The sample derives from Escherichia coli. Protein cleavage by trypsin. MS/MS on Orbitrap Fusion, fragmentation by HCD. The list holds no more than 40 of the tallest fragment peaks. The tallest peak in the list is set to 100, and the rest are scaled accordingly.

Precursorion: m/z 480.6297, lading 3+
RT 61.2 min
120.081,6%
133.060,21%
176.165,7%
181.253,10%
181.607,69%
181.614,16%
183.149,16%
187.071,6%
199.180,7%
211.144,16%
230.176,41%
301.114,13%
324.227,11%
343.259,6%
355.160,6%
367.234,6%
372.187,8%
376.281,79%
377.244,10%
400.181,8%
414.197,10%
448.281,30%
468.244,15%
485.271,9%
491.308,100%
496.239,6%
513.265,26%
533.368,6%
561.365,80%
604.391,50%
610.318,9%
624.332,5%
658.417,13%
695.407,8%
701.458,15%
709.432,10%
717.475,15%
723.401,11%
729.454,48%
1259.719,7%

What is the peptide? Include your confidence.
1. LGENVPLLIDK[TMT6plex] | 99%

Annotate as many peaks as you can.
GEN internal = 301.11, PLL internal = 324.23, y1 = 376.28, GENV internal = 400.18, b4 = 414.20, a5 = 485.27, y2 = 491.31, b5-NH3 = 496.24, b5 = 513.27, y3 = 604.39, b6 = 610.32, a7 = 695.41, y4 = 717.48, b7 = 723.40

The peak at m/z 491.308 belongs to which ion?
Assignment for m/z 491.308: y2, i.e. the last 2 residues (DK), charge 1+.

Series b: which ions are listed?
b4, b5, b6 and b7.